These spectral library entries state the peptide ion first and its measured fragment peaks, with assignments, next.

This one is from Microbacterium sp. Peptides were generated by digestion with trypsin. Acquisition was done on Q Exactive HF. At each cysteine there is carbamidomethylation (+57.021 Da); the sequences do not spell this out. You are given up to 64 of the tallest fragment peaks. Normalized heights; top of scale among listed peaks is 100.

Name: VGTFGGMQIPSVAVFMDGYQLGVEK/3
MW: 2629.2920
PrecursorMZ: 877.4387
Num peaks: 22
203.118 15
240.134 18 b3-H2O
256.168 16
258.146 47 b3
276.156 19 y2
302.559 24
355.198 23 int. PSVA
394.141 15 int. FMD
432.246 85 y4
545.332 64 y5
760.343 20 b8-H2O
778.368 20 b8
873.434 65 b9-H2O
891.439 79 b9
893.470 75 y8
1008.492 100 y9
1057.512 52 b11-H2O
1075.512 20 b11
1139.530 59 y10
1245.624 23 b13
1246.638 24 b13 iso1
1286.611 67 y11
Conf.: 99%

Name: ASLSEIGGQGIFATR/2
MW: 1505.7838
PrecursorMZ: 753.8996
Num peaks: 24
173.128 4 int. SL-CO
175.119 6 y1
201.123 6 int. SL
217.082 7 int. SE
254.151 12 b3-H2O
272.160 4 b3
276.165 5 y2
312.158 4 int. LSE-H2O
330.164 4 int. LSE
339.130 5
347.205 5 y3
359.192 4 b4
452.211 12
470.224 16 b5-H2O
488.236 4 b5
494.271 15 y4
664.379 19 y6
792.435 4 y7
849.460 24 y8
906.479 100 y9
906.677 6
1019.564 42 y10
1148.608 17 y11
1235.630 18 y12
Conf.: 99%